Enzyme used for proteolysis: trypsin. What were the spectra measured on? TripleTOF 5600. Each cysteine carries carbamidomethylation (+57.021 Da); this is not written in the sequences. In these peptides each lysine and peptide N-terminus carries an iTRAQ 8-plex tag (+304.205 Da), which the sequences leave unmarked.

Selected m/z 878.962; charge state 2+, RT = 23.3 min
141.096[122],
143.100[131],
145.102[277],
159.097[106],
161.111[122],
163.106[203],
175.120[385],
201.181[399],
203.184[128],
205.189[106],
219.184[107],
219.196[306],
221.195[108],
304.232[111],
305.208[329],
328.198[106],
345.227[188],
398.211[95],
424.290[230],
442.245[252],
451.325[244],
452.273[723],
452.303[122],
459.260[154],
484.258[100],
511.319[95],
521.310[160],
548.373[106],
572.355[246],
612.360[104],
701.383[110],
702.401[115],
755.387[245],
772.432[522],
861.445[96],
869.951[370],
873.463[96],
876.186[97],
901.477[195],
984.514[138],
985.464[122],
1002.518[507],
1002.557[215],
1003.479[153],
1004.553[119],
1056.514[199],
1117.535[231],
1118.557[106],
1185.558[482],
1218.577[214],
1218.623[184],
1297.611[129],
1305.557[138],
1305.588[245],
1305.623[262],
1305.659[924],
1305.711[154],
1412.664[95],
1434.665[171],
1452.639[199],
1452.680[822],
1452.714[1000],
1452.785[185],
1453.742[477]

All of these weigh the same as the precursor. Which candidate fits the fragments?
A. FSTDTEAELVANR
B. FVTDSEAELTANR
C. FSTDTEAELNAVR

C, peptide FSTDTEAELNAVR. Matched b and y fragment ions: 15 for A, 3 for B and 17 for C.

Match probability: 0.99
Identified fragments: b1 (452.273); y7 (772.432); y9 (1002.518); b8 (1185.558); y1 (175.120); parent-H2O²⁺ (869.951); y12 (1305.623); y4-NH3 (442.245); y5 (572.355); b4 (755.387); y10 (1117.535); a1 (424.290); y11 (1218.577); b7 (1056.514); y8 (901.477); y3 (345.227); b2-H2O (521.310); y4 (459.260); y9-H2O (984.514); b6 (985.464); y6 (701.383); y3-NH3 (328.198); a3 (612.360); b10 (1412.664); a2 (511.319)